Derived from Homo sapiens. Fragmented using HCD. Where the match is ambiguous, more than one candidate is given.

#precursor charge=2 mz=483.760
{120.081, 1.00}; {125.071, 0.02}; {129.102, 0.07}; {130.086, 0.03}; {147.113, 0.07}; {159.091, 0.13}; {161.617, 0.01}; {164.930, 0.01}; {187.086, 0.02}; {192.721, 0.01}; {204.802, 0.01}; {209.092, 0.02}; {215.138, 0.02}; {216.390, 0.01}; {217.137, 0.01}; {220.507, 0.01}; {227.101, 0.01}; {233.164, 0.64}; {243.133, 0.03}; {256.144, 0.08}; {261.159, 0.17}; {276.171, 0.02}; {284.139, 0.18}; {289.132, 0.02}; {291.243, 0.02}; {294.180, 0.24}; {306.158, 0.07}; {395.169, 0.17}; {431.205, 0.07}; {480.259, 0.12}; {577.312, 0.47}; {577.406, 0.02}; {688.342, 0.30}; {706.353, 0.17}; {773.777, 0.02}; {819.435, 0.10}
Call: FLEPWFK (very strong)
Mods: none
Calculated monoisotopic mass: 965.5011 Da
Matched intensity: 90%
Cleavages seen: 6 of 6
Protein: THUMP domain-containing protein 1 (THUMPD1, Q9NXG2)
Protein positions: 183-189
Taxon: Homo sapiens
Stretches of unproven order: none
Peaks accounted for:
| m/z | ion |
|---|---|
| 147.113 | y1 |
| 294.180 | y2 |
| 480.259 | y3 |
| 577.312 | y4 |
| 706.353 | y5 |
| 819.435 | y6 |
| 261.159 | b2 |
| 129.102 | y1-H2O |
| 130.086 | y1-NH3 |
| 276.171 | y2-H2O |
| 688.342 | y5-H2O |
| 233.164 | a2 |
| 209.092 | int EP-H2O |
| 215.138 | int LE-CO |
| 227.101 | int EP |
| 243.133 | int LE |
| 256.144 | int PW-CO |
| 284.139 | int PW |
| 431.205 | int PWF |
| 120.081 | F immonium |
| 159.091 | W immonium |